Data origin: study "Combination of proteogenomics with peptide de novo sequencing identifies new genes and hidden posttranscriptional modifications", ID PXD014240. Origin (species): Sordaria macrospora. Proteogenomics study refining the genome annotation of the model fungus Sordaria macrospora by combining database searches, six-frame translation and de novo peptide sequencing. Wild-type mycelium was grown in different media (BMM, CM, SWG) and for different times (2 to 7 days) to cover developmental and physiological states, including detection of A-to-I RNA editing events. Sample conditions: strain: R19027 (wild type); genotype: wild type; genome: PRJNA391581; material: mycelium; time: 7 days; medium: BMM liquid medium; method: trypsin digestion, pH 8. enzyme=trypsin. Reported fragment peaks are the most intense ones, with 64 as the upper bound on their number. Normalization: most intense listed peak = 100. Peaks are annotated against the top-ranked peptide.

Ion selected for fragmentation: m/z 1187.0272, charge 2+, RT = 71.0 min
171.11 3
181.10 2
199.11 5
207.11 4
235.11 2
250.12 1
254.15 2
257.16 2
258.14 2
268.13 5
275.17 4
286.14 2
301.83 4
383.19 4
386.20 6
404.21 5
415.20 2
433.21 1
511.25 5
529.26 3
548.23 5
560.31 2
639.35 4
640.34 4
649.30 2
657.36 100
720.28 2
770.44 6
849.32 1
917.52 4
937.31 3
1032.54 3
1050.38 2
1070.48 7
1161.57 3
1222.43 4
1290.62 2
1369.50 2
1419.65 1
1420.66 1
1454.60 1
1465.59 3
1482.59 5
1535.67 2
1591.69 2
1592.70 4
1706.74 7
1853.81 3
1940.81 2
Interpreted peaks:
181.10: PT-H2O internal
199.11: PT internal
207.11: a2+
235.11: b2+
254.15: PGV internal
257.16: y2-H2O+
258.14: y2-NH3+
268.13: PTS-H2O internal
275.17: y2+
286.14: PTS internal
383.19: PGVE internal
386.20: y3-H2O+
404.21: y3+
415.20: b4-H2O+
433.21: b4+
511.25: PGVEQ internal
548.23: PTSFN(deam) internal
560.31: y5+
639.35: y6-H2O+
640.34: y6-NH3+
649.30: b6-H2O+
657.36: y6+
770.44: y7+
917.52: y8+
1032.54: y9+
1161.57: y10+
1290.62: y11+
1419.65: y12+
1420.66: y12+ iso1
1591.69: y14+
1592.70: y14+ iso1
1706.74: y15+
1853.81: y16+
1940.81: y17+
Proposed peptides: {"AYPTSFN(deam)GDEEEDFIPGVEQK": 0.30, "something else": 0.70}
Neutral mass: 2372.040 Da